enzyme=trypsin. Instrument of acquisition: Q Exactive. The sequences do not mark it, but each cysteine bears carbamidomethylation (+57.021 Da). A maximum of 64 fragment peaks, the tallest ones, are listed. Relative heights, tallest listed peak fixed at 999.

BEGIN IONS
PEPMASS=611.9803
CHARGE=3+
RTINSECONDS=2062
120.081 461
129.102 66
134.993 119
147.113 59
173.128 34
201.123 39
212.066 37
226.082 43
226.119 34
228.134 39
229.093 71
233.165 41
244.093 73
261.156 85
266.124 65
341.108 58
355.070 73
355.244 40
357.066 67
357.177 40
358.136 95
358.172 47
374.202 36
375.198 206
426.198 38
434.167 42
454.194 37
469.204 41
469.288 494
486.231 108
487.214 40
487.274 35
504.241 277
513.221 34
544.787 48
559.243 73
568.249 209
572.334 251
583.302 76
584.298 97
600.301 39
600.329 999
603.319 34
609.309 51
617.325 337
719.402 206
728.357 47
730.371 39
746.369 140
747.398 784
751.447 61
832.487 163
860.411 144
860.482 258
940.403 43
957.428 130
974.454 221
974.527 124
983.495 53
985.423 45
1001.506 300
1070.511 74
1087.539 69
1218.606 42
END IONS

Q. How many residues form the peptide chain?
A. Number of residues: 15.

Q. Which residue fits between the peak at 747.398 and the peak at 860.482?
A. With a residue mass of 113.084, leucine or isoleucine (L/I) matches the gap of 113.084.

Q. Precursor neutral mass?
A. 1832.919 Da, i.e. (m/z − 1.00728) × 3.

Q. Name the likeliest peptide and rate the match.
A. RVVNMFLNNEIENNK
ID confidence: very high, 99%

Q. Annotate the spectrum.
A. 600.329 is b5, 747.398 is b6, 469.288 is b4, 120.081 is b2-NH3++, 617.325 is y5, 504.241 is y4, 860.482 is b7, 572.334 is a5, 974.454 is y8, 375.198 is y3, 719.402 is a6, 832.487 is a7, 860.411 is y7, 746.369 is y6, 957.428 is y8-NH3, 974.527 is b8, 486.231 is y4-H2O, 358.136 is int. NNE, 261.156 is y2, 583.302 is b5-NH3, 1070.511 is y9-NH3, 244.093 is int. NE, 229.093 is int. NN, 1087.539 is y9, 129.102 is y1-H2O, 147.113 is y1, 609.309 is b10++, 544.787 is b9++, 358.172 is y3-NH3, 728.357 is y6-H2O, 226.082 is int. NE-H2O, 487.214 is y4-NH3, 355.244 is b3, 357.177 is int. NEI, 730.371 is b12++, 228.134 is int. LN, 600.301 is y5-NH3, 374.202 is b6++